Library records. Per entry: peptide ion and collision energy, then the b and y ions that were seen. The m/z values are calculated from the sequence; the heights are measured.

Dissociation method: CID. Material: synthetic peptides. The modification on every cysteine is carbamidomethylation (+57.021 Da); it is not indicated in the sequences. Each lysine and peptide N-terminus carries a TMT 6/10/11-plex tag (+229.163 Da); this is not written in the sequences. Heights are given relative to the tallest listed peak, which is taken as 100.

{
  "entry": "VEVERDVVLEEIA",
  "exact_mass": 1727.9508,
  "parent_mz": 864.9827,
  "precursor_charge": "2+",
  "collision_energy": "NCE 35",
  "data": [[329.239, 14, "b1"], [458.281, 43, "b2"], [479.264, 71, "b6^2"], [557.350, 14, "b3"], [578.332, 57, "b8^2"], [634.874, 100, "b9^2"], [636.346, 14, "y11^2"], [686.392, 57, "b4"], [700.867, 57, "y12^2"], [772.445, 29, "y7"], [820.459, 29, "b12^2"], [842.493, 29, "b5"], [957.520, 29, "b6"], [1056.589, 14, "b7"], [1155.657, 29, "b8"], [1268.741, 14, "b9"], [1271.684, 14, "y11"], [1400.727, 14, "y12"]]
}

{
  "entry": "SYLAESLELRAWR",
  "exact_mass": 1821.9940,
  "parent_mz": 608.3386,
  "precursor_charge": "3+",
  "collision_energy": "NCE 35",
  "data": [[175.119, 6, "y1"], [294.672, 2, "y4^2"], [317.202, 7, "b1"], [351.214, 77, "y5^2"], [361.198, 9, "y2"], [415.735, 5, "y6^2"], [432.235, 30, "y3"], [472.277, 5, "y7^2"], [480.266, 20, "b2"], [515.793, 100, "y8^2"], [580.315, 6, "y9^2"], [588.336, 8, "y4"], [593.350, 57, "b3"], [615.833, 4, "y10^2"], [664.387, 48, "b4"], [672.375, 10, "y11^2"], [696.390, 37, "b10^2"], [701.421, 9, "y5"], [731.909, 31, "b11^2"], [753.907, 24, "y12^2"], [793.429, 73, "b5"], [824.948, 73, "b12^2"], [830.463, 4, "y6"], [880.461, 28, "b6"], [943.547, 1, "y7"], [993.545, 6, "b7"], [1030.579, 3, "y8"], [1122.588, 28, "b8"], [1235.672, 2, "b9"]]
}

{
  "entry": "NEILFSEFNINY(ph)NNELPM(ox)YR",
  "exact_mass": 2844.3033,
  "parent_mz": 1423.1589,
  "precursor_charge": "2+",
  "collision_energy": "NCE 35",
  "data": [[473.256, 54, "b2"], [485.218, 1, "y3"], [582.270, 70, "y4"], [586.340, 71, "b3"], [695.354, 39, "y5"], [699.424, 100, "b4"], [705.281, 4, "y10^2"], [761.823, 5, "y11^2"], [818.845, 14, "y12^2"], [824.397, 11, "y6"], [846.492, 94, "b5"], [892.379, 2, "y13^2"], [933.524, 31, "b6"], [938.440, 31, "y7"], [1000.416, 8, "y15^2"], [1052.483, 28, "y8"], [1062.567, 67, "b7"], [1073.951, 11, "y16^2"], [1130.493, 5, "y17^2"], [1209.635, 76, "b8"], [1251.556, 12, "y19^2"], [1295.513, 28, "y9"], [1323.678, 88, "b9"], [1409.556, 25, "y10"], [1436.762, 45, "b10"], [1522.640, 27, "y11"], [1550.805, 15, "b11"], [1636.682, 24, "y12"], [1783.751, 33, "y13"], [1793.835, 19, "b12"], [1907.878, 16, "b13"], [1912.794, 6, "y14"], [1999.826, 25, "y15"]]
}